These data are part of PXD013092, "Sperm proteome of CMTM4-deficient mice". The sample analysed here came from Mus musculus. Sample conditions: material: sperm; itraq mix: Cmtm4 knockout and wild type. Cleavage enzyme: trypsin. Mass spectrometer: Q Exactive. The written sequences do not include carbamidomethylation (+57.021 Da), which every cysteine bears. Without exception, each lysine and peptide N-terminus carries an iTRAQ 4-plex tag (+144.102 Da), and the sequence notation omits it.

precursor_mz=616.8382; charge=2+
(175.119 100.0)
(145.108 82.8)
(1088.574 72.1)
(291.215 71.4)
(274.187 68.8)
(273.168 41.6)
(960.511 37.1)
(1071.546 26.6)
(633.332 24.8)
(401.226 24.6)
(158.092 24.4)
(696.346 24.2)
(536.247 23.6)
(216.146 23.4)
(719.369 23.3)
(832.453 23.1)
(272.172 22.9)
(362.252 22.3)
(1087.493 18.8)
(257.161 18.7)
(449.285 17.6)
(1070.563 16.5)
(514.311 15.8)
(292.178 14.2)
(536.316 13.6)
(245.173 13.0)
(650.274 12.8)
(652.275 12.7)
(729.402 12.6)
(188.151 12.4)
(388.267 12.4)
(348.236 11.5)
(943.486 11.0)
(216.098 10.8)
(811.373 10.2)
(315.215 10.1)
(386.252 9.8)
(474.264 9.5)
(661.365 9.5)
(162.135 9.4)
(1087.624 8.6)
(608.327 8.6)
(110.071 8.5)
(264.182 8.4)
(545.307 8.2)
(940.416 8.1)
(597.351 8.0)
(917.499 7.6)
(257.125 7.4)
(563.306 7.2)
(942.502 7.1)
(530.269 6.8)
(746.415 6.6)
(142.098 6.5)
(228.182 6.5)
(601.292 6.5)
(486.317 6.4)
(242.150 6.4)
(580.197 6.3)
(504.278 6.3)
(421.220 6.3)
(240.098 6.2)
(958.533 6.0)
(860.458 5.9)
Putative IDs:
1. QQLTNTEVR, probability 99%
PTMs: only the fixed ones
Chemical formula: C48[13C]3H89N16[15N]O18
Mass error: -1.9 ppm
Bonds covered: 6 of 8
Stretches of unproven order: T4-N5, T6-E7
Fragment assignments: 145.11 = intact tag, 158.09 = y1-NH3, 175.12 = y1, 245.17 = a1, 257.16 = y2-NH3, 273.17 = b1, 274.19 = y2, 401.23 = b2, 486.32 = a3, 504.28 = y4, 514.31 = b3, 597.35 = b4-H2O, 601.29 = y5-NH3, 608.33 = prec-NH3^2+, 719.37 = y6, 729.40 = b5, 832.45 = y7, 942.50 = y8-H2O, 943.49 = y8-NH3, 960.51 = y8